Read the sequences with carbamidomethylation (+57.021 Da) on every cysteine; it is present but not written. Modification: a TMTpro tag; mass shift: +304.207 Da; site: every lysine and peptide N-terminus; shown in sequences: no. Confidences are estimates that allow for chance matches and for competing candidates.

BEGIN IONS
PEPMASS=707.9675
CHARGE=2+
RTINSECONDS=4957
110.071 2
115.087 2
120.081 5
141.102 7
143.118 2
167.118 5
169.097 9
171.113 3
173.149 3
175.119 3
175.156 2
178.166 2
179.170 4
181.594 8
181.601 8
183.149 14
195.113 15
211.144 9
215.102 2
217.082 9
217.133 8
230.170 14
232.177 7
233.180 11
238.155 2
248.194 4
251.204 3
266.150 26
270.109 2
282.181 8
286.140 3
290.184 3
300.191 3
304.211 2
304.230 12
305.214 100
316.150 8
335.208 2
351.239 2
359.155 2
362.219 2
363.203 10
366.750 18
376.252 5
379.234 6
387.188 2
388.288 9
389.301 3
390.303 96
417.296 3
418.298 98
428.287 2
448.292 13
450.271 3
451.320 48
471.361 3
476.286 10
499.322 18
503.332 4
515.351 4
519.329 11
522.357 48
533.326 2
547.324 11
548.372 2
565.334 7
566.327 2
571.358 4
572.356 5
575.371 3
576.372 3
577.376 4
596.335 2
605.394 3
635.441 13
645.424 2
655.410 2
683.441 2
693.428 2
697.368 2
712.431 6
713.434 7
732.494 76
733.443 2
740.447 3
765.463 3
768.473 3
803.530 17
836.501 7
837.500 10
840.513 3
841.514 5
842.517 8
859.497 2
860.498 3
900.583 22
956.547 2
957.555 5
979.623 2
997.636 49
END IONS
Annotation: {"y1": 451.320, "y2": 522.357, "y3": 635.441, "y4": 732.494, "y4^2+": 366.750, "y5": 803.530, "y6": 900.583, "y7": 997.636, "y7^2+": 499.322, "b1": 418.298, "b2": 515.351, "b4": 683.441, "a1": 390.303, "int. PA-28": 141.102, "int. PP-28": 167.118, "int. PA": 169.097, "int. PL-28": 183.149, "int. PP": 195.113, "int. PL": 211.144, "int. PPA": 266.150, "int. APL": 282.181, "int. PPAP": 363.203, "int. PAPL": 379.234, "int. PAPLA": 450.271, "int. PPAPL": 476.286, "int. PPAPLA": 547.324, "cleaved tag": 305.214}
Candidate sequences:
1. IPPAPLAK (confidence 99%)
Modified residues: only the fixed ones; Chemical formula: C55[13C]14H117N11[15N]4O15; Calculated monoisotopic mass: 1413.9205 Da; Precursor error: -0.0 ppm; Intensity explained: 70%; Source protein: Hydroxymethylglutaryl-CoA synthase, mitochondrial (Hmgcs2, P54869); Neutral mass: 1413.920 Da; Stretches of unproven order: none

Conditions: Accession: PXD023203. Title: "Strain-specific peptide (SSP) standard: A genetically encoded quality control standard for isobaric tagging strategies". This one is from Mus musculus. Digestion of the proteins employed trypsin. Instrument and fragmentation method: Orbitrap Eclipse, HCD.